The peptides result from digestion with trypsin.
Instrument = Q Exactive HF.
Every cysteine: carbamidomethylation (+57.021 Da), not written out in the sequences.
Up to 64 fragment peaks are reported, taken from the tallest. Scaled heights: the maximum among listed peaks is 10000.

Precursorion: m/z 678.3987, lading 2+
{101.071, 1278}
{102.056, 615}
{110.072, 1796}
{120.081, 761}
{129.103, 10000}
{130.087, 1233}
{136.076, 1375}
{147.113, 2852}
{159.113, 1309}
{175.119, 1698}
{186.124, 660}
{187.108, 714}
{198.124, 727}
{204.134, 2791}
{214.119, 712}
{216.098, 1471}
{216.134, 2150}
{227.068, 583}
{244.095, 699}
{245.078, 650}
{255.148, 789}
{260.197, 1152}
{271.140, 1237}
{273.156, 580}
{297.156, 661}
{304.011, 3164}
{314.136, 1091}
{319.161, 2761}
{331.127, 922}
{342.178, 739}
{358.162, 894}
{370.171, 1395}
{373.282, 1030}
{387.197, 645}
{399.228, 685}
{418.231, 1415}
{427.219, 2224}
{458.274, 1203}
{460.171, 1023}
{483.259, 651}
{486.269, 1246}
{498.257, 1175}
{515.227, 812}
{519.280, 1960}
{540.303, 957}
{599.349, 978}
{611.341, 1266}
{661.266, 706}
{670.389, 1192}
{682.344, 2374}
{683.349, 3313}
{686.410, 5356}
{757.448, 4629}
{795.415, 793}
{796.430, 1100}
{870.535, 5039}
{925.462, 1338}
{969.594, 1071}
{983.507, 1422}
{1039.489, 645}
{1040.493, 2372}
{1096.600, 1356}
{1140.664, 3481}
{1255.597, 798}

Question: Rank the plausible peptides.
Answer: SKGNVIAPSEIIK - 99%

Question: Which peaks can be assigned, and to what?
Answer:
147.113 → y1
260.197 → y2
373.282 → y3
686.410 → y6
757.448 → y7
870.535 → y8
969.594 → y9
1140.664 → y11
216.134 → b2
273.156 → b3
387.197 → b4
486.269 → b5
599.349 → b6
670.389 → b7
983.507 → b10
1096.600 → b11
129.103 → y1-H2O
130.087 → y1-NH3
198.124 → b2-H2O
255.148 → b3-H2O
370.171 → b4-NH3
483.259 → b10-H2O++
458.274 → a5
271.140 → int. GNV
314.136 → int. PSE
427.219 → int. PSEI
540.303 → int. PSEII
102.056 → imm(E)

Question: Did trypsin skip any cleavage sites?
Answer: After K2; 1 in total.

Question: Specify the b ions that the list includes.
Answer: b2, b3, b4, b5, b6, b7, b10 and b11.